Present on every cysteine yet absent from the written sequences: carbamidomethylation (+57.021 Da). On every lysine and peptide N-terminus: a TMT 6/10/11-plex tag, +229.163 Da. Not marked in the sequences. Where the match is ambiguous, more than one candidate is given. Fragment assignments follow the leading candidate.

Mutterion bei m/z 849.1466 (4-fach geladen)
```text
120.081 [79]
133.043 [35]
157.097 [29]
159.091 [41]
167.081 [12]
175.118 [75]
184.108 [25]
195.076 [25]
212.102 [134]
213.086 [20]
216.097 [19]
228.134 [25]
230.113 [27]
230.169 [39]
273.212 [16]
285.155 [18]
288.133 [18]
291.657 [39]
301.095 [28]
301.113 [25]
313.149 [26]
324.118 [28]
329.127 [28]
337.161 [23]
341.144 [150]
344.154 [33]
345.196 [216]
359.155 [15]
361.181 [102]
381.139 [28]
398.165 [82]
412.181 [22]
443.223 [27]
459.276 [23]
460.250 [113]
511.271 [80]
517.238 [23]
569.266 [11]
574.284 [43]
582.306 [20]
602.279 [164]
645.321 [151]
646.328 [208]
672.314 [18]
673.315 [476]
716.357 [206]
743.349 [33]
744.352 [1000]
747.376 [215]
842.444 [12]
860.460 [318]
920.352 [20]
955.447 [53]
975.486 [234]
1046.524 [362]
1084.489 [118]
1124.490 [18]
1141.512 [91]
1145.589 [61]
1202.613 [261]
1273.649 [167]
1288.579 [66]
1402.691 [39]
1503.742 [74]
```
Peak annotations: 120.08 = immonium F; 133.04 = immonium C(cam); 157.10 = int GV; 159.09 = immonium W; 175.12 = y1; 184.11 = int PN-CO; 212.10 = int PN; 216.10 = int SAG; 228.13 = int VQ; 230.11 = int QT; 230.17 = whole tag; 285.16 = int GVQ; 288.13 = int TW; 301.11 = int NEG; 329.13 = int PCA; 341.14 = int PNE; 344.15 = y3-NH3; 345.20 = b1; 359.16 = int QTE; 361.18 = y3; 398.17 = int PNEG; 412.18 = int APNE; 443.22 = y4-NH3; 460.25 = y4; 574.28 = a3; 602.28 = b3; 645.32 = a4; 646.33 = y5; 673.32 = b4; 716.36 = a5; 744.35 = b5; 747.38 = y6; 842.44 = y7-H2O; 860.46 = y7; 955.45 = b7; 975.49 = y8; 1046.52 = y9; 1084.49 = b8; 1124.49 = b9-NH3; 1141.51 = b9; 1145.59 = y10; 1202.61 = y11; 1273.65 = y12; 1288.58 = b10; 1402.69 = y13; 1503.74 = y14
Potential peptides: {"DPCAAPNEGFCSAGVQTEAGVADLTWVGER": "confident, 99%"}
Elemental formula: C141[13C]4H222N39[15N]O50S2
Explained intensity: 92%
Bond coverage: 21 of 29
Protein: Methylosome protein WDR77 (WDR77, Q9BQA1)
Order not shown by the fragments: P2-C3, P6-N7, C11-Q16, G28-E29

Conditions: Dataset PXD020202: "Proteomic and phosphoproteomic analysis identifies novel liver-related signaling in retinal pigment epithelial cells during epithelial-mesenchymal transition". The sample derives from Homo sapiens. Recorded for this sample: strain: hiPSC-derived retinal pigment epithelium (from IMR-90 fibroblast iPSCs); material: cells. Digestion enzyme: trypsin. Spectra were acquired on Q Exactive. Fragment m/z values are singly charged equivalents where a charge could be assigned, and as recorded otherwise.